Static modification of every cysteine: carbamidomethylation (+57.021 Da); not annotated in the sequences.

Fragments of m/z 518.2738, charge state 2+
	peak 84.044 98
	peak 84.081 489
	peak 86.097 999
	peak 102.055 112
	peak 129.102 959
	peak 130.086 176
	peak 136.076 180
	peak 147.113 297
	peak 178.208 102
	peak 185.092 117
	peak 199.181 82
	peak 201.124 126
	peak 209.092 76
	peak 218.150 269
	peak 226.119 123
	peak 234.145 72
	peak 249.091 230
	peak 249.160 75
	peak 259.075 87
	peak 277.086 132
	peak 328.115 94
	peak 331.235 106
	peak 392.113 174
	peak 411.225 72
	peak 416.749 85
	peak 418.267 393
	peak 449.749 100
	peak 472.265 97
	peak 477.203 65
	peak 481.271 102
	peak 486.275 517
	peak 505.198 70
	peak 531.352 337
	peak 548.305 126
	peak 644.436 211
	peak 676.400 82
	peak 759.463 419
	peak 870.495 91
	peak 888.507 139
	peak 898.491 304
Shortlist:
1. M[Oxidation]EDIISLAK, confident
PTMs: oxidation on M1
Molecular formula: C44H78N10O16S
Explained intensity: 79%
Bonds covered: 8 of 8
Measured neutral mass: 1034.533 Da
Stretches of unproven order: none
Assignments: 86.097 [L/I immonium] | 129.102 [y1-H2O] | 486.275 [p-CH4SO^2] | 84.081 [K-NH3 immonium] | 759.463 [y7] | 418.267 [y4] | 531.352 [y5] | 147.113 [y1] | 218.150 [y2] | 249.091 [a2] | 644.436 [y6] | 130.086 [y1-NH3] | 392.113 [b3] | 888.507 [y8] | 277.086 [b2] | 201.124 [y2-NH3] | 102.055 [E immonium] | 331.235 [y3] | 84.044 [E-H2O immonium] | 328.115 [b3-CH4SO] | 870.495 [y8-H2O] | 259.075 [b2-H2O] | 505.198 [b4] | 477.203 [a4]

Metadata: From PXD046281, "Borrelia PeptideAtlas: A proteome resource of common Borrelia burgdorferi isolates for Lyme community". The material is from Borreliella burgdorferi. Sample conditions: run type: fraction series; strain: B31-5A4; extract: total proteome, high pH reversed-phase fractionation; fraction: fraction 10.